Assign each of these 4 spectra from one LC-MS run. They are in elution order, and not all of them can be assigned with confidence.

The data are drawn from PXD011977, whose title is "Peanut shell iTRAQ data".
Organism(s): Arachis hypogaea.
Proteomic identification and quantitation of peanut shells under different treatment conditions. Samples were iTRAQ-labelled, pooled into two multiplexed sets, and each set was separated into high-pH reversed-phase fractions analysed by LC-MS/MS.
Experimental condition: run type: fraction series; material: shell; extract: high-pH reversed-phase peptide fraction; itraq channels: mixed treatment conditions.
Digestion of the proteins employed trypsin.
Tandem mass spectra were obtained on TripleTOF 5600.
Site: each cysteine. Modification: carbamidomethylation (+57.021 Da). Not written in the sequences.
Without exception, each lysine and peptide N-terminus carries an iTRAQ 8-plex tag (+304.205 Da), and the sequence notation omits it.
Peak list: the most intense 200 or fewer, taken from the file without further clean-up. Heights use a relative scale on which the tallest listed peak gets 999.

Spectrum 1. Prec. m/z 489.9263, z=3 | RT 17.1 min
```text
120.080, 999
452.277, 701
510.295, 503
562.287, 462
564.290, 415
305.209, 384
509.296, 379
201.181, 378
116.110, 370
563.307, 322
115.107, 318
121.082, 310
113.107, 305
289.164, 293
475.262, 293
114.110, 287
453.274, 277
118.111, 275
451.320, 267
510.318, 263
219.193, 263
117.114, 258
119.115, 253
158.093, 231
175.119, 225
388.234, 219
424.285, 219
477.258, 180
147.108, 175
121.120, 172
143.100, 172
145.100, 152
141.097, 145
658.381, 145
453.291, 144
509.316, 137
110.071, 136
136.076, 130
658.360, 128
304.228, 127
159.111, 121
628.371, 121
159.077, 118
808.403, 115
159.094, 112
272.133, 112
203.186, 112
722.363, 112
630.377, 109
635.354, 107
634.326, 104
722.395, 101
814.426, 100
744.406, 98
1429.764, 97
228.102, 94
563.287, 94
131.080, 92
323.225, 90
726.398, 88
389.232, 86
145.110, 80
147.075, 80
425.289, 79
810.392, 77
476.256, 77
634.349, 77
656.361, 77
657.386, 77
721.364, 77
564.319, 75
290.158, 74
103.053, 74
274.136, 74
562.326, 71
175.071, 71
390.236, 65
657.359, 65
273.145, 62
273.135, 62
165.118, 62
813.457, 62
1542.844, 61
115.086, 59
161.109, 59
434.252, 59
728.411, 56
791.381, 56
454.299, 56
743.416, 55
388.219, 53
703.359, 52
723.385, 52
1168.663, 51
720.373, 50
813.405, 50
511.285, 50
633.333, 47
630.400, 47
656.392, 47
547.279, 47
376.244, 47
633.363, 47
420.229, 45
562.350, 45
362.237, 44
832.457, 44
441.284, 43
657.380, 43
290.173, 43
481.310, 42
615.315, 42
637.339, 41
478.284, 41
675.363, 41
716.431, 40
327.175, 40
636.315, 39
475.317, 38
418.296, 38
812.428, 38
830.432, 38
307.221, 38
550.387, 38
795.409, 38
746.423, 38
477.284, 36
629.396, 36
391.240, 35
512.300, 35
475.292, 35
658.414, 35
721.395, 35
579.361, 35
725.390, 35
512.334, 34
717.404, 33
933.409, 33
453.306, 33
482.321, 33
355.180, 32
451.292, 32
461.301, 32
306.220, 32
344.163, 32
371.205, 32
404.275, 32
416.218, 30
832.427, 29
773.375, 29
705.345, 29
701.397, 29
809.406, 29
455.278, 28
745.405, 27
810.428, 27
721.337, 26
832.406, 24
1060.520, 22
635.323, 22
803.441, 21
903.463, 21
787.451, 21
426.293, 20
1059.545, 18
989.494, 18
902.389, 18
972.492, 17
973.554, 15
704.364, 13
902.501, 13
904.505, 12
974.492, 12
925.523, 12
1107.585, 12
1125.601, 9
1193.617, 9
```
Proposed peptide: no reliable match
Neutral mass: 1466.757 Da

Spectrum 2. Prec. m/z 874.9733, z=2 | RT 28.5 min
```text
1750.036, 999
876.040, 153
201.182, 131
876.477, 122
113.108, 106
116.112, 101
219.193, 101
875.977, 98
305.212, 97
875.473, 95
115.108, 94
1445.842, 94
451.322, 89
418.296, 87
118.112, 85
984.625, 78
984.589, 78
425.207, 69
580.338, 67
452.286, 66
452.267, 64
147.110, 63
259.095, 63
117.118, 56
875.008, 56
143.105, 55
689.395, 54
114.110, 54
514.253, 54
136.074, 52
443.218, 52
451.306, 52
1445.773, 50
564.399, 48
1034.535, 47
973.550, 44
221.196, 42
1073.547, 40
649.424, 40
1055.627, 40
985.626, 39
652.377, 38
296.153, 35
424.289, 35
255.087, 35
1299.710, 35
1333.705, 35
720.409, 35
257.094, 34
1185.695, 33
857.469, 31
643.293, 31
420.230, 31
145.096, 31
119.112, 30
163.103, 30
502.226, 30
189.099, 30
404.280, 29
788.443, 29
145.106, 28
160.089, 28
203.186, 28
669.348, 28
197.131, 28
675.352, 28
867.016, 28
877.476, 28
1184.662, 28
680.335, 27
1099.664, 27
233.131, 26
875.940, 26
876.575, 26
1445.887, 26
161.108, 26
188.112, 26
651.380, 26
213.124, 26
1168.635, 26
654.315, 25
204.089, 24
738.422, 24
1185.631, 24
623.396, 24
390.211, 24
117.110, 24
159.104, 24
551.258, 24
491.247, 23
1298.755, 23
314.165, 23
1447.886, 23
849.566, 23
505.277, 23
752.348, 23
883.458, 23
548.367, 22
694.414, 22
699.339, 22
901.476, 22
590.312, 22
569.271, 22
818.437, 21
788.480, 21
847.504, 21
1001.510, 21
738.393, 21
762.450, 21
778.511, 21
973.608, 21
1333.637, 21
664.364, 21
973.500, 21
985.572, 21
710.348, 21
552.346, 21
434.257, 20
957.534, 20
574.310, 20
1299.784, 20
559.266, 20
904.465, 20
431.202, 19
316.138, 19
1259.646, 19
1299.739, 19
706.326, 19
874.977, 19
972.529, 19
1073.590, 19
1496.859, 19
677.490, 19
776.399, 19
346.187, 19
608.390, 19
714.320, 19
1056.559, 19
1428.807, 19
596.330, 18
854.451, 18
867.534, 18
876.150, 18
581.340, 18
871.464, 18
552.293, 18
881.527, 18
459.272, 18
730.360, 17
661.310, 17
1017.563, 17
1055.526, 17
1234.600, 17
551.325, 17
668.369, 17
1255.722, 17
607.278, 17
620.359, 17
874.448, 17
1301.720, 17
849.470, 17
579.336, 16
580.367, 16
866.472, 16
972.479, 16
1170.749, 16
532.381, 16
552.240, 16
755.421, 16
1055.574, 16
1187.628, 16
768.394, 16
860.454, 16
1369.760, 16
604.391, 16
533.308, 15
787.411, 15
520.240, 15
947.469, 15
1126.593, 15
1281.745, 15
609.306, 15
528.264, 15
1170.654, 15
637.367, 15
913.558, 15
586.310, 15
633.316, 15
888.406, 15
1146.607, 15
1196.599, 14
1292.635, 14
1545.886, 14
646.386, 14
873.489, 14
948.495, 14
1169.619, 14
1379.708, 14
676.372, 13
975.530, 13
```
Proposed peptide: no reliable match
Neutral mass: 1747.932 Da

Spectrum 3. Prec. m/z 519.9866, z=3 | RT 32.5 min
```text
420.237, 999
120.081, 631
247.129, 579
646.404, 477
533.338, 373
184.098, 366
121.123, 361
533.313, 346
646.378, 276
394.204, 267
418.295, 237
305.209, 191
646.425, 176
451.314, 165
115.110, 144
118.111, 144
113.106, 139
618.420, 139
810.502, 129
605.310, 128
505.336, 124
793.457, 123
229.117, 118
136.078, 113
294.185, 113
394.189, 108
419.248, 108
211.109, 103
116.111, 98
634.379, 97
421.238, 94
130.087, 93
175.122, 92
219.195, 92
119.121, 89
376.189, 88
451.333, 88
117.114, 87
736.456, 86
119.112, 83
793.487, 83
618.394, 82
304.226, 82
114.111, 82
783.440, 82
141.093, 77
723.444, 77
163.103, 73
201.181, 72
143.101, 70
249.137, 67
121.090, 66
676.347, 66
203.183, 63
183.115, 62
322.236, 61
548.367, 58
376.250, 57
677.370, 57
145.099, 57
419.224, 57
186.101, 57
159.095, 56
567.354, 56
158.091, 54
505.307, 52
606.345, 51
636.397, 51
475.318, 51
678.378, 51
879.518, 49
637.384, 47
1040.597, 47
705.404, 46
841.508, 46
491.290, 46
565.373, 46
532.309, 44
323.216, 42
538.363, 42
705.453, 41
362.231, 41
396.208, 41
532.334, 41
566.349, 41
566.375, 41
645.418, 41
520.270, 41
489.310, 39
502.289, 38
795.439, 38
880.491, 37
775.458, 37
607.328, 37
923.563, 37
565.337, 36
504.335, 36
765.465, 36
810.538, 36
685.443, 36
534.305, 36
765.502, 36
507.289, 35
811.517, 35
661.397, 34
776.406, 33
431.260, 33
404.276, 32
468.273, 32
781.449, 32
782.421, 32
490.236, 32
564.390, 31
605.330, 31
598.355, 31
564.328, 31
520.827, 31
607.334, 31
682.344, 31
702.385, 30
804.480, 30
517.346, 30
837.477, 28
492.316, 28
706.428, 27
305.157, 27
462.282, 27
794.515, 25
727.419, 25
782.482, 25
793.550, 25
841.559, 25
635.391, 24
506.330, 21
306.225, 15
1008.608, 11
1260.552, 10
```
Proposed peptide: IFASVGLDK
Posterior probability: 0.90
Bonds covered: 8 of 8
Neutral mass: 1556.938 Da
Assignments:
113.106,reporter ion
114.111,reporter ion
115.110,reporter ion
116.111,reporter ion
117.114,reporter ion
118.111,reporter ion
119.112,reporter ion
119.121,reporter ion
121.123,reporter ion
418.295,b1+
451.314,y1+
565.373,b2+
566.349,y2+
618.394,b3-H2O+
636.397,b3+
723.444,b4+
736.456,y4+
804.480,b5-H2O+
879.518,b6+

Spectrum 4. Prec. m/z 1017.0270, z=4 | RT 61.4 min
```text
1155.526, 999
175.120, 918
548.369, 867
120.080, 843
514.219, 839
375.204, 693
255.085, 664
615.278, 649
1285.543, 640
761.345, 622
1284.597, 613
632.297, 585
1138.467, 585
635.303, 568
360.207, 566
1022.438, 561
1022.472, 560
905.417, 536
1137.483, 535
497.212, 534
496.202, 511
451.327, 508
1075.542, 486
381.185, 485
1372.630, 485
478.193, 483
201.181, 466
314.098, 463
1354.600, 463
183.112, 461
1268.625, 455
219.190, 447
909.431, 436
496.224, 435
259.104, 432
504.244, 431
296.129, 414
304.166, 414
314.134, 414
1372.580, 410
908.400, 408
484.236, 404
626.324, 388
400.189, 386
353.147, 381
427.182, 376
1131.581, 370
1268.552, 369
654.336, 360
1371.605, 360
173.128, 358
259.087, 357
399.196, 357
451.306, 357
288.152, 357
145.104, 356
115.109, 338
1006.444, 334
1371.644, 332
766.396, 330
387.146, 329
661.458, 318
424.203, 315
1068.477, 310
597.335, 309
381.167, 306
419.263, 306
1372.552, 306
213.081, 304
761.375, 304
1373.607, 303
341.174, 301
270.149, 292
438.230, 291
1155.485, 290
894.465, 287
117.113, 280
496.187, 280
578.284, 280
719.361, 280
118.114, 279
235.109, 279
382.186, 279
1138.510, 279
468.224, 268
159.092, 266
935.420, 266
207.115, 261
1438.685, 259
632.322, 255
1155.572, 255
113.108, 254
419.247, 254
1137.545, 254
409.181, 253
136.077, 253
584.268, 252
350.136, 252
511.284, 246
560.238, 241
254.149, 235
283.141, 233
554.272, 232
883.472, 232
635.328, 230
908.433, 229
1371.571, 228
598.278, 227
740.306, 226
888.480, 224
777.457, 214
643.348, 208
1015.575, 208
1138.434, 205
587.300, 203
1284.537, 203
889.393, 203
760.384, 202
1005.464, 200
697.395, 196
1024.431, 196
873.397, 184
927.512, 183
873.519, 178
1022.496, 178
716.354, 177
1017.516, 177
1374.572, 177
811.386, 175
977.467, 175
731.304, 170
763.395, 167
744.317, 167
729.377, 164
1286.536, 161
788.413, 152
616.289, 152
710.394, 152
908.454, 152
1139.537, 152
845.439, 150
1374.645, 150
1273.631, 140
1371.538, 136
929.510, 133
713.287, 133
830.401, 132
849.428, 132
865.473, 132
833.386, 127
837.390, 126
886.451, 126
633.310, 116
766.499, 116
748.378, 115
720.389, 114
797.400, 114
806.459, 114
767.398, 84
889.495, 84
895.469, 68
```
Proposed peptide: not identified
Neutral mass: 4064.079 Da